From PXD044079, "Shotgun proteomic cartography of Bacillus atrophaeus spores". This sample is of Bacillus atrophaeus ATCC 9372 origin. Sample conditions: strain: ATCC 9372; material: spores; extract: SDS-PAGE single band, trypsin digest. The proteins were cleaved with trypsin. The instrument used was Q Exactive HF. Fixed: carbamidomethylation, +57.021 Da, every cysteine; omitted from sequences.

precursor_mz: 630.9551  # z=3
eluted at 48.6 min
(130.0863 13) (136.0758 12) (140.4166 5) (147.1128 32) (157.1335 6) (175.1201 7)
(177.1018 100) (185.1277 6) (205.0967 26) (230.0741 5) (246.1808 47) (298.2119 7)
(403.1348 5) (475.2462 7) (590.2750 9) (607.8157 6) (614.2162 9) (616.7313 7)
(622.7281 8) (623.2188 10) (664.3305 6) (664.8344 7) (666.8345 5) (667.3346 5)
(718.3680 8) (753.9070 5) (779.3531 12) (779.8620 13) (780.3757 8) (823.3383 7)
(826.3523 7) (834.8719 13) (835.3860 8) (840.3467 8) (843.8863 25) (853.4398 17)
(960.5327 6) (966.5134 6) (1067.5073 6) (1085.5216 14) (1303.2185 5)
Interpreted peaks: y1 = 147.11, y2 = 246.18, y4 = 475.25, y5 = 590.28, y6 = 718.37, y9 = 1085.52, y11^2+ = 664.33, y13^2+ = 779.35, y14^2+ = 843.89, b2 = 205.10, b14^2+ = 823.34, y1-NH3 = 130.09, y9-H2O = 1067.51, y14-H2O^2+ = 834.87, a2 = 177.10, N[+0.9840]N internal = 230.07, immonium Y = 136.08, y11^2+ M+1 = 664.83, y13^2+ M+1 = 779.86
Possible identities:
- GFEDN[+0.9840]NKGYFKDNDVK | 0.80
- GFEDNN[+0.9840]KGYFKDNDVK | 0.15
The site of the modification is ambiguous.
Protein match: Oligopeptide ABC transporter (Binding lipoprotein) (BATR1942_03350, A0ABM5LUU7) | Species: Bacillus atrophaeus